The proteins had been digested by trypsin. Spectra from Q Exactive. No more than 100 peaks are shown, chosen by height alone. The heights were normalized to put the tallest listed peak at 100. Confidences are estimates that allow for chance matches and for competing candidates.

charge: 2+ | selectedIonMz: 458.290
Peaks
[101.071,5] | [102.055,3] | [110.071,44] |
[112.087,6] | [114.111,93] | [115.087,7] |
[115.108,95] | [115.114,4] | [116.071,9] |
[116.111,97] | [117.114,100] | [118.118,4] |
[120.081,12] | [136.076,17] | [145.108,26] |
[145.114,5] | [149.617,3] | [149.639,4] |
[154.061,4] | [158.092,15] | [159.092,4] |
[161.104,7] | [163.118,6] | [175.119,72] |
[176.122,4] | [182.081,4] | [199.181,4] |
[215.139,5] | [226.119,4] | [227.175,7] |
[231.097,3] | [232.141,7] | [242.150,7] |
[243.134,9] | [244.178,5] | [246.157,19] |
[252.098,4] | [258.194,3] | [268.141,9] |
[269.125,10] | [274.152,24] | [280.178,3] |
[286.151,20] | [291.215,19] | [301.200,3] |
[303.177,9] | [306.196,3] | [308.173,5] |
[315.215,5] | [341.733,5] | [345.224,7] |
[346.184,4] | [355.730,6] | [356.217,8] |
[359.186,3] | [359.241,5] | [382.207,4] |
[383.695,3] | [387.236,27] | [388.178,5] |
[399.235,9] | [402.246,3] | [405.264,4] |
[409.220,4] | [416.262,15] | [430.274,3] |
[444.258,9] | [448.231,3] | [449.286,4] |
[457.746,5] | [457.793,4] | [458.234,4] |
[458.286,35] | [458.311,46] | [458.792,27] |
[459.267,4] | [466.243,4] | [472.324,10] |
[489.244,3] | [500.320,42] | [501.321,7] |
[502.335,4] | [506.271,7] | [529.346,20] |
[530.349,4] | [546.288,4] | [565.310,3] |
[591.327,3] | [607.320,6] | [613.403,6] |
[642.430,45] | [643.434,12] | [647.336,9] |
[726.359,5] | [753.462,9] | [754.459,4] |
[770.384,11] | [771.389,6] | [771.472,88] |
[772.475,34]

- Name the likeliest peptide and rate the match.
  [+144.1021]-ELLIAGR
Posterior probability: 98%
Competing matches: none in contention

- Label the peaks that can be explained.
  175.119	y1+
232.141	y2+
303.177	y3+
416.262	y4+
529.346	y5+
642.430	y6+
274.152	b1+
387.236	b2+
500.320	b3+
613.403	b4+
158.092	y1-NH3+
286.151	y3-NH3+
399.235	y4-NH3+
246.157	a1+
359.241	a2+
472.324	a3+
449.286	parent-H2O++
242.150	internal IAG
102.055	immonium E
112.087	immonium R-NH3
145.108	tag ion
114.111	reporter ion
115.108	reporter ion
115.114	reporter ion
116.111	reporter ion
117.114	reporter ion
118.118	reporter ion 13C
176.122	y1+ 13C
501.321	b3+ 13C
530.349	y5+ 13C
643.434	y6+ 13C

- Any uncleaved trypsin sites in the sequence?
  No.

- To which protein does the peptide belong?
  Solute carrier family 5 member 4A (Slc5a4a, Q9ET37), residues 421 to 427.